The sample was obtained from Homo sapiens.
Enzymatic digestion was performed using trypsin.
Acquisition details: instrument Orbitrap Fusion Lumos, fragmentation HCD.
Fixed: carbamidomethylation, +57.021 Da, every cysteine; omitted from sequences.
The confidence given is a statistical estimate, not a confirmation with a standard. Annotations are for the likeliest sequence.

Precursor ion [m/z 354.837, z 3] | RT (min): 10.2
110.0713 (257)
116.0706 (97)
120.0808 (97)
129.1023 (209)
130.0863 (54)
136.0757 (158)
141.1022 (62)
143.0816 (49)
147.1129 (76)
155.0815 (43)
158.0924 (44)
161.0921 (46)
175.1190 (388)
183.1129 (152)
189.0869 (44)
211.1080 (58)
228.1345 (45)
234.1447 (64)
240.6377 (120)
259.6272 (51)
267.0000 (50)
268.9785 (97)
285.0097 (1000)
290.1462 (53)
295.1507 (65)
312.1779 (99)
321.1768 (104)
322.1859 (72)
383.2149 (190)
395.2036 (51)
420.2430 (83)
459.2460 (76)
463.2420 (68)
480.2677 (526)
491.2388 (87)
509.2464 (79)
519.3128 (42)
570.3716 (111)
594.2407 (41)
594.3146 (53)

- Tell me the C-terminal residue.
  Residue: arginine (R).

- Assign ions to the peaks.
  y1 +R: 175.1190
y2 +F: 322.1859
y3 +H: 459.2460
y6^2 +SDK: 395.2036
y1-17: 158.0924
immonium H: 110.0713
immonium F: 120.0808

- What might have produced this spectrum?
  GSESDKHFR
Chance of being right: 0.95
Other candidates: nothing close

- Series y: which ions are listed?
  y1, y2, y3 and y6.

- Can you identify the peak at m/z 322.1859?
  m/z 322.1859 is y2: the last 2 residues (FR), charge 1+.

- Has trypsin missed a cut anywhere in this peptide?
  Cleavage was missed after K6, for a total of 1.

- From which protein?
  Dynamin-like GTPase OPA1, mitochondrial (OPA1, O60313), residues 199 to 207.